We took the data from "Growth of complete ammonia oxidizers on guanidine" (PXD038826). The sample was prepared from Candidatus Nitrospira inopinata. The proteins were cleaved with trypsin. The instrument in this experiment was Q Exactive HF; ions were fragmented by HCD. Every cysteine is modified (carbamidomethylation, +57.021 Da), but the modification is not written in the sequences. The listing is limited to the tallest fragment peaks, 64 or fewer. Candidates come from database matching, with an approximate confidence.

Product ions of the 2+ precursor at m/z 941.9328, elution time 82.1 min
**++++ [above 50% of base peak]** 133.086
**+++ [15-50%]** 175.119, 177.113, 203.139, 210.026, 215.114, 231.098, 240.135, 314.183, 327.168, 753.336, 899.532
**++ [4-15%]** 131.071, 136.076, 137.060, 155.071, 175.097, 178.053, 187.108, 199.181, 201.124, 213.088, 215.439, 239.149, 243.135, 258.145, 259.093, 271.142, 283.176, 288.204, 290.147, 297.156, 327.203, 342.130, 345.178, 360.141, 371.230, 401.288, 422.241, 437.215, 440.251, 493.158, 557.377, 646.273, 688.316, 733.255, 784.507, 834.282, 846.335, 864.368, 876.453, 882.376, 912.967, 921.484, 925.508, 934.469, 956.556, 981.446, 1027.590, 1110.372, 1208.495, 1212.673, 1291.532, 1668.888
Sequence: ASVSIDDFDEETEELIA, good, 90%
Modified residues: none | Precursor error: +7.6 ppm | Matched intensity: 15% | Backbone bonds with an ion: 5 of 16 | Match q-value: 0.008 | Peptide ends: one end was not made by the enzyme
Assigned peaks: [(203.139, "y2"), (240.135, "b3-H2O"), (258.145, "b3"), (327.168, "b4-H2O"), (345.178, "b4"), (440.251, "b5-H2O"), (688.316, "b7"), (1208.495, "b11"), (1291.532, "b12-H2O")]